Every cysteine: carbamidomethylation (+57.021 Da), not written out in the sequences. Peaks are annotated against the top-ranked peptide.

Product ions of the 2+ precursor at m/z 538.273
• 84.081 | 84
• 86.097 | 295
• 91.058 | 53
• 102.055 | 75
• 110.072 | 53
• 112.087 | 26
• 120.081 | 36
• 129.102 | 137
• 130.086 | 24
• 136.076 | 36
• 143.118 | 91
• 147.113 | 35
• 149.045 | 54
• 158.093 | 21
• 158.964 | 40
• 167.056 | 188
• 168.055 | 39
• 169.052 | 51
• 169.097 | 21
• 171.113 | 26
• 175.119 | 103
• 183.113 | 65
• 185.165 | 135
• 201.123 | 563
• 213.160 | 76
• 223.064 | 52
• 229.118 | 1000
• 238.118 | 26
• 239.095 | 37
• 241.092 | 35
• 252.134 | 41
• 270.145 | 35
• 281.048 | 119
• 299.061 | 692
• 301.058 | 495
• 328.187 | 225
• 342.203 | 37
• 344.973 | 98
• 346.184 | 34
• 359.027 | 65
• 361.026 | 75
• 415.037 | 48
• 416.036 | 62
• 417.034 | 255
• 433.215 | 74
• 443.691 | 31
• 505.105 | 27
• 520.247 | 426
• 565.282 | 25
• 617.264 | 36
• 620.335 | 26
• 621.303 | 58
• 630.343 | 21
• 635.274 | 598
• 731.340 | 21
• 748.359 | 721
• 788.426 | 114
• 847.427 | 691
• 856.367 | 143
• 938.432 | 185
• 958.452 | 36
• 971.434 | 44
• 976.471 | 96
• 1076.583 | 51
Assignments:
86.097: imm(L/I)
102.055: imm(E)
112.087: imm(R-NH3)
158.093: y(1)-NH3
175.119: y(1)
185.165: int. VL-CO
201.123: a(2)
213.160: int. VL
229.118: b(2)
328.187: b(3)
342.203: int. EVL
346.184: y(3)
433.215: y(4)
520.247: y(5)
617.264: y(6)-H2O
635.274: y(6)
748.359: y(7)
847.427: y(8)
958.452: y(9)-H2O
976.471: y(9)
Putative peptide: VEVLDSSGNR
Probability correct: 99%
Explained intensity: 57%
Bond coverage: 8 of 9
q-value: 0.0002
From protein: Putative Copper resistance D domain protein (NCAV_1576, A0A2K5ASY5)
Protein positions: 66-75
Taxon: Candidatus Nitrosocaldus
Measured neutral mass: 1074.531 Da

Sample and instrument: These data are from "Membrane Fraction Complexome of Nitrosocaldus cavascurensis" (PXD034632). Sample origin: Candidatus Nitrosocaldus cavascurensis. Protein cleavage by trypsin. Note that the instrument was Q Exactive HF. Peaks come from MaxQuant's processed lists, in which most multiply charged fragments are given as 1+.